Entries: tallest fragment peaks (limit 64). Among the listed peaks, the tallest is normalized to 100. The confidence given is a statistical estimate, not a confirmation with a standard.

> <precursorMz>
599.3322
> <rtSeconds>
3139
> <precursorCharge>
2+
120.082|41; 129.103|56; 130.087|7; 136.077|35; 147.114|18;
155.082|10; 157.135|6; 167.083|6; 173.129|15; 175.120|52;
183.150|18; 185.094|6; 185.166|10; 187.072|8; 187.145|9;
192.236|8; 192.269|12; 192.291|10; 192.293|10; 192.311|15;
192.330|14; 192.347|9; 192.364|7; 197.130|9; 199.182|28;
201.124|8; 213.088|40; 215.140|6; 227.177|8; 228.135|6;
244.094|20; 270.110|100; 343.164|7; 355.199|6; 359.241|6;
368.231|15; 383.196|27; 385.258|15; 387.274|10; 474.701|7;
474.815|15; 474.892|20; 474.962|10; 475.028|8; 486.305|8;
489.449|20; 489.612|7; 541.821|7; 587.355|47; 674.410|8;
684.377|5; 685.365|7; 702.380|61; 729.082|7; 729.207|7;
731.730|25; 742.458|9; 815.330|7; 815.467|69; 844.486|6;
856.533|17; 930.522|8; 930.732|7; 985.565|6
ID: [Formyl]-SPGLLDTTPIR
Estimated probability: 75%
Next best: S[Formyl]PGLLDTTPIR, probability 15%
Too few site-determining ions to place the modification firmly.
Source protein: Structure-specific endonuclease subunit SLX4 (SLX4, Q8IY92); Position in protein: 1469-1479; Precursor neutral mass: 1196.650 Da
Peak annotations under the best match:
| m/z | ion |
|---|---|
| 155.082 | PG internal |
| 175.120 | y1 |
| 185.094 | a2 |
| 199.182 | LL-28 internal |
| 213.088 | b2 |
| 227.177 | LL internal |
| 270.110 | b3 |
| 355.199 | a4 |
| 368.231 | y3-17 |
| 383.196 | b4 |
| 385.258 | y3 |
| 486.305 | y4 |
| 541.821 | y10(2+) |
| 587.355 | y5 |
| 684.377 | y6-18 |
| 702.380 | y6 |
| 815.467 | y7 |
| 985.565 | y9 |

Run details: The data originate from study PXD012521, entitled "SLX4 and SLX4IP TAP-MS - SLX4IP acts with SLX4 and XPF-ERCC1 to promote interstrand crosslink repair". Sample species: Homo sapiens. Recorded for this sample: strain: HEK293T; material: cells; treatment: untreated; extract: tandem affinity purification (streptavidin and S-protein beads). Cleaved with trypsin. Acquisition details: instrument Q Exactive, fragmentation HCD.